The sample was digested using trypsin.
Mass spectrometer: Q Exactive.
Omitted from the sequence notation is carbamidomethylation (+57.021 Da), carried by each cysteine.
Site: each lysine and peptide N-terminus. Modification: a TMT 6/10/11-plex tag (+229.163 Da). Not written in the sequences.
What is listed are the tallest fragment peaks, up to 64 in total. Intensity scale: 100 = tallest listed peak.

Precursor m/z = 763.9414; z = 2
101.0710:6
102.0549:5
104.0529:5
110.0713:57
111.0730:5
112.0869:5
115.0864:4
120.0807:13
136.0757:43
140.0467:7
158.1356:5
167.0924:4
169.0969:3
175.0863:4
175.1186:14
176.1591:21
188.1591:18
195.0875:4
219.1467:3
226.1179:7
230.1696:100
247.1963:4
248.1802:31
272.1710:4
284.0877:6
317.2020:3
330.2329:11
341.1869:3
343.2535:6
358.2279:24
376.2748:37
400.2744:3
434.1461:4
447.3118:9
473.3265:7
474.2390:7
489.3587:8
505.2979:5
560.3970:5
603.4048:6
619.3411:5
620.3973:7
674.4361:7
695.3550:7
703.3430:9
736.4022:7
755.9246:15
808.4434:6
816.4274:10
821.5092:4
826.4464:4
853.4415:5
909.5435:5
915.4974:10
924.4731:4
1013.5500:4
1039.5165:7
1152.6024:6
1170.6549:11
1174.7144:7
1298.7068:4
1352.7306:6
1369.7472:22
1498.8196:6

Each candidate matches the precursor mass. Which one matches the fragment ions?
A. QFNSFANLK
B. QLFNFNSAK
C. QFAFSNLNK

Answer A: QFNSFANLK.

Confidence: 0.99
Fragment ions:
m/z 376.27: y1
m/z 489.36: y2
m/z 603.40: y3
m/z 674.44: y4
m/z 821.51: y5
m/z 358.23: b1
m/z 505.30: b2
m/z 619.34: b3
m/z 853.44: b5
m/z 924.47: b6
m/z 330.23: a1
m/z 101.07: Imm-Q
m/z 120.08: Imm-F
m/z 230.17: whole tag